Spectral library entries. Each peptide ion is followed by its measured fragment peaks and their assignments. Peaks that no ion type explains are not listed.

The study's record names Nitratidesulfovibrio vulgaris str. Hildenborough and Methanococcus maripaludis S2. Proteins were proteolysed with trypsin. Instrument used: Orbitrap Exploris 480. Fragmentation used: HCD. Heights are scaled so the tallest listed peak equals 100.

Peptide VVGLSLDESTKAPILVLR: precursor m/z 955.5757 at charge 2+
[
(171.149,19.03) (a2)
(175.120,26.24) (y1)
(199.145,18.48) (b2)
(256.167,44.56) (b3)
(288.204,12.58) (y2)
(387.271,12.73) (y3)
(438.273,15.07) (b5-H2O)
(710.497,79.12) (y6)
(727.937,26.45) (y13 2+)
(771.456,48.04) (y14 2+)
(781.534,66.87) (y7)
(827.989,17.77) (y15 2+)
(856.508,100.00) (y16 2+)
(906.038,26.93) (y17 2+)
(909.632,38.34) (y8)
(947.068,29.37) (precursor-NH3 2+)
(1010.685,35.72) (y9)
(1097.711,56.55) (y10)
(1200.652,32.98) (b12)
(1226.755,44.79) (y11)
(1341.779,66.06) (y12)
(1454.849,29.32) (y13)
(1541.894,45.38) (y14)
]
Confidence: very high